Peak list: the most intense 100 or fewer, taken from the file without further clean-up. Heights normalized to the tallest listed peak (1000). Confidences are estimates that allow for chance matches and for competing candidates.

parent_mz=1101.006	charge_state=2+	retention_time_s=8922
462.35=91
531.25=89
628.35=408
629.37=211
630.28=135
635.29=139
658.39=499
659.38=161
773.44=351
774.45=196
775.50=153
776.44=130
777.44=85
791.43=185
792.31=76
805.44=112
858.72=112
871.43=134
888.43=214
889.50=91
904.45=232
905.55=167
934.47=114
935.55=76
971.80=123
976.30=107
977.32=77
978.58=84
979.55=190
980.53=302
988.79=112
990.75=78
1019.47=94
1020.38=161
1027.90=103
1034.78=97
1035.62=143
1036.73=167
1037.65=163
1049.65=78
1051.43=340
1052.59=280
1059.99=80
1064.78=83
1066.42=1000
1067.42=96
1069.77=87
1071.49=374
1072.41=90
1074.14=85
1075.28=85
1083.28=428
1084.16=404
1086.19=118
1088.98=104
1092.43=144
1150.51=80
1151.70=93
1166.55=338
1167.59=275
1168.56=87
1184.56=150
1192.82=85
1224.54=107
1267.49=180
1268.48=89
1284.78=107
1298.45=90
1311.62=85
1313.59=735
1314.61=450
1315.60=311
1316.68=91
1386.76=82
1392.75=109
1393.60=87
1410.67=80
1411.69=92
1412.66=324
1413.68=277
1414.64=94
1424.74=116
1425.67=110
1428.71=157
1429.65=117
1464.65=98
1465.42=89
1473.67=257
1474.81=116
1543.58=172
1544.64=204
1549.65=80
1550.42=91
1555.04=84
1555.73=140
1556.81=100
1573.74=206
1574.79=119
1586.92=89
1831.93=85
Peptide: LQQC(cam)C(cam)VVFDFMDPVSDLK
How sure: 98%
Modifications: carbamidomethylation on C4 and carbamidomethylation on C5 | Elemental formula: C96H149N23O30S3 | Bond coverage: 10 of 17 | Measured neutral mass: 2199.997 Da | Order not shown by the fragments: L1-Q2, C4-V6, P13-V14, S15-K18
Peak assignments:
- y4, 462.35
- y6, 658.39
- y6 13C, 659.38
- y7, 773.44
- y7 13C, 774.45
- b7-NH3, 871.43
- b7, 888.43
- b7 13C, 889.50
- y8, 904.45
- y8 13C, 905.55
- y16++, 980.53
- b8 or y17-H2O++, 1035.62
- y9, 1051.43
- y9 13C, 1052.59
- b9, 1150.51
- y10, 1166.55
- y10 13C, 1167.59
- y11, 1313.59
- y11 13C, 1314.61
- b11-H2O, 1410.67
- b11-NH3, 1411.69
- y12, 1412.66
- y12 13C, 1413.68
- b11, 1428.71
- b11 13C, 1429.65
- b12, 1543.58
- b12 13C, 1544.64
- y15, 1831.93

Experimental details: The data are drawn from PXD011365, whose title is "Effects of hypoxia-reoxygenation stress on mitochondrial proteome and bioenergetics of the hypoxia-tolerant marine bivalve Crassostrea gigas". The sample comes from Magallana gigas. The sample: material: gill mitochondria; extract: phosphoprotein-enriched mitochondrial proteins. Enzyme used for proteolysis: trypsin. Fragmentation was carried out by CID. Fragments were measured at unit resolution, so match them within 0.5 m/z.